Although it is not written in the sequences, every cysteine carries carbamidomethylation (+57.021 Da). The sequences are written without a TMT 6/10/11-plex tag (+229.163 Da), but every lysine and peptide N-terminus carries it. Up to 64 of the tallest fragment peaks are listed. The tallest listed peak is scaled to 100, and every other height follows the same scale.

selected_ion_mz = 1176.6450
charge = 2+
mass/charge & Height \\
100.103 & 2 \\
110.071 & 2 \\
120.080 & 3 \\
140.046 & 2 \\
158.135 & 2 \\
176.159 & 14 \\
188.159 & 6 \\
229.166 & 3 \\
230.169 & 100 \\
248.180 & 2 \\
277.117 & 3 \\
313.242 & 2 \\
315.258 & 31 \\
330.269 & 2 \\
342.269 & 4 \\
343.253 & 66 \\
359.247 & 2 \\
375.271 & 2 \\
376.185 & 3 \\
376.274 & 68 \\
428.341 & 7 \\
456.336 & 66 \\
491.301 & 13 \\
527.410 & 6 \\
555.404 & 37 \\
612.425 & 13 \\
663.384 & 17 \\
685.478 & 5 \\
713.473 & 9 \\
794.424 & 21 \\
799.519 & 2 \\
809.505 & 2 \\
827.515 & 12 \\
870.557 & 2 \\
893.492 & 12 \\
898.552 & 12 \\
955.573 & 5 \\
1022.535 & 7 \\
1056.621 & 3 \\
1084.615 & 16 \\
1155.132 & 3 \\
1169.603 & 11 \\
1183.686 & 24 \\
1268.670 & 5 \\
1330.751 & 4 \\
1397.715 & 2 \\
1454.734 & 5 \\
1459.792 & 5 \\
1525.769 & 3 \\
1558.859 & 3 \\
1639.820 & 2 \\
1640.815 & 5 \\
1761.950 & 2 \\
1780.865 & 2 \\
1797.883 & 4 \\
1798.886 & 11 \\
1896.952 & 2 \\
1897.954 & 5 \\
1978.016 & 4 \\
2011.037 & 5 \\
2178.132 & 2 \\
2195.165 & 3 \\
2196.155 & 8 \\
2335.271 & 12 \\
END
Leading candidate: ILVGTNAGEVFEVMATDK
Probability: 99%
Formula: C99[13C]8H176N22[15N]2O32S; Calculated mass: 2351.2812 Da; Error: -2.5 ppm; Intensity explained: 86%; Cleavages seen: 16 of 17; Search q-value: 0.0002; Protein: Echinoderm microtubule-associated protein-like 6 (NEMVEDRAFT_v1g83511, A7RIZ6); Location: 296-313; Taxon: Nematostella vectensis; Observed mass: 2351.275 Da; Order not shown by the fragments: A15-T16
Matched peaks:
120.080	imm. F
230.169	cleaved tag
277.117	internal FE
315.258	a1
343.253	b1
359.247	y1-NH3
376.185	internal EVF
376.274	y1
428.341	a2
456.336	b2
491.301	y2
527.410	a3
555.404	b3
612.425	b4
663.384	y4
685.478	a5
713.473	b5
794.424	y5
799.519	a6
809.505	b6-H2O
827.515	b6
870.557	a7
893.492	y6
898.552	b7
955.573	b8
1022.535	y7
1056.621	a9
1084.615	b9
1169.603	y8
1183.686	b10
1268.670	y9
1330.751	b11
1397.715	y10
1454.734	y11
1459.792	b12
1525.769	y12
1558.859	b13
1639.820	y13
1780.865	y15-NH3
1797.883	y15
1896.952	y16

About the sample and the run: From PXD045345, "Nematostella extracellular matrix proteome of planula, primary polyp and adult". Material from Nematostella vectensis was analysed. Sample conditions: material: decellularized mesoglea (extracellular matrix). The peptides come from proteins digested with trypsin. The instrument used was Q Exactive.